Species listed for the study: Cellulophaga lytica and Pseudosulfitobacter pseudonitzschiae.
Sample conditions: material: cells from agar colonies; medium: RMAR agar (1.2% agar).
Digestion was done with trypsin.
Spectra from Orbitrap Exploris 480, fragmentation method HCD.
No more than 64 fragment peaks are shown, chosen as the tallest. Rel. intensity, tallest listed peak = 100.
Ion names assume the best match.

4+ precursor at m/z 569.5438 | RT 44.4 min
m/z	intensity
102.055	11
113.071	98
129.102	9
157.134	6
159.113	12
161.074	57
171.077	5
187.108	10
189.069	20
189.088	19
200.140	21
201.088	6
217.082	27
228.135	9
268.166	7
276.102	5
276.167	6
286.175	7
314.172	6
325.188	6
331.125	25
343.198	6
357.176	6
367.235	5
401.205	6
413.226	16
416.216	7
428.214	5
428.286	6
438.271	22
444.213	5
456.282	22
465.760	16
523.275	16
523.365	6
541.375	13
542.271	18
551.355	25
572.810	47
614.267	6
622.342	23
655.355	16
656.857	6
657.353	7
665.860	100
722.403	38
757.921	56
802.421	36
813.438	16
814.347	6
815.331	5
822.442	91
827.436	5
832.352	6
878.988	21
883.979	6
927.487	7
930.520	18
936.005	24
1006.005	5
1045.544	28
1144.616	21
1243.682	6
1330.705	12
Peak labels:
y2+ +TR 276.167
y3+ +H 413.226
y4+ +E 542.271
y5+ +L 655.355
y6+ +F 802.421
y7+ +K 930.520
y7++ 465.760
y8+ +D 1045.544
y8++ 523.275
y9+ +V 1144.616
y9++ 572.810
y10+ +V 1243.682
y10++ 622.342
y11+ +S 1330.705
y11++ 665.860
y12++ +I 722.403
y13++ +A 757.921
y14++ +E 822.442
y15++ +I 878.988
y16++ +N 936.005
b2+ +GM 189.069
b3+ +S 276.102
b8+ 832.352
y11-H2O++ 656.857
y11-NH3++ 657.353
y14-H2O++ 813.438
y16-NH3++ 927.487
b6-H2O+ 614.267
b8-H2O+ 814.347
b8-NH3+ 815.331
a2+ 161.074
int SV-CO 159.113
int SV 187.108
int SE-CO 189.088
int NI-CO 200.140
int EA 201.088
int SE 217.082
int NI 228.135
int SVV-H2O 268.166
int SVV 286.175
int IEA 314.172
int SEN 331.125
int VDK 343.198
int ENI 357.176
int EAIS 401.205
int NIEA 428.214
int SENI 444.213
imm E 102.055
What it could be:
#1 GMSENIEAISVVDKFLEHTR [99%]
Mods: none | Formula: C98H159N27O33S | Error: +6.4 ppm | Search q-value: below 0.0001 | Source protein: Polyphosphate kinase (ppk, F0RIP0) | Location: 580-599 | Organism: Cellulophaga lytica